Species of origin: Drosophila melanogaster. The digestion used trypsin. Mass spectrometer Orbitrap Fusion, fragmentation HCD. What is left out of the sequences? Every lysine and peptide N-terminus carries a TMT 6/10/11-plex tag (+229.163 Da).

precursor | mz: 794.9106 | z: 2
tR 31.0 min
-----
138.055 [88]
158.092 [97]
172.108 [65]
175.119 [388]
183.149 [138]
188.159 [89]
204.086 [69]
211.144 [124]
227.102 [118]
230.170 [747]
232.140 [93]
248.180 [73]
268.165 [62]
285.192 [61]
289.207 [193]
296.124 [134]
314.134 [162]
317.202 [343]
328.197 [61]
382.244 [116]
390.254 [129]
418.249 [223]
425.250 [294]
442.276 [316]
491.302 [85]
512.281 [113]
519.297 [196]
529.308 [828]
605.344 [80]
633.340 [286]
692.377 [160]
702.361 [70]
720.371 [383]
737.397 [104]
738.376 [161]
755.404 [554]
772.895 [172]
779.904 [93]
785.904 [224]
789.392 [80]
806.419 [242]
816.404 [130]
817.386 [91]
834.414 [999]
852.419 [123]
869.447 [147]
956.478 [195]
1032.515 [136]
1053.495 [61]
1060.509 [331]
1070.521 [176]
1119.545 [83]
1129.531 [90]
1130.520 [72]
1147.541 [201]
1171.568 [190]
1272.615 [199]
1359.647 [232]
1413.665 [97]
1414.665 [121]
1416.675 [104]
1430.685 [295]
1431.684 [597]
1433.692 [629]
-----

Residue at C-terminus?
Arginine [R].

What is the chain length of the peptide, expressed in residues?
Its length is 13 residues.

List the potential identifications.
STTNSNPESPLGR
Confidence: near certain

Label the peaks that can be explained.
b6 = 834.41; y5 = 529.31; cleaved tag = 230.17; y7 = 755.40; y1 = 175.12; b5 = 720.37; b1 = 317.20; b8 = 1060.51; y4 = 442.28; y4-NH3 = 425.25; b4 = 633.34; a6 = 806.42; precursor-H2O++ = 785.90; b2 = 418.25; b9 = 1147.54; y12 = 1272.62; b3 = 519.30; y9 = 956.48; a1 = 289.21; y11 = 1171.57; y10 = 1070.52; int PES = 314.13; y7-NH3 = 738.38; a5 = 692.38; y8 = 869.45; int PL-CO = 183.15; a8 = 1032.52; int PES-H2O = 296.12; b6-H2O = 816.40; a2 = 390.25; int PL = 211.14; y8-NH3 = 852.42; int PE = 227.10; y5-NH3 = 512.28; y7-H2O = 737.40; y1-NH3 = 158.09; y2 = 232.14; b6-NH3 = 817.39; b9-H2O = 1129.53; a3 = 491.30; a9 = 1119.55; a4 = 605.34; b9-NH3 = 1130.52; b5-H2O = 702.36; int PLG = 268.17; y10-NH3 = 1053.50; y3-NH3 = 328.20

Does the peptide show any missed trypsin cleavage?
Count: 0.

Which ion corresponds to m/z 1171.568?
The peak at m/z 1171.568 is assigned to y11, which represents the last 11 residues (TNSNPESPLGR), charge 1+.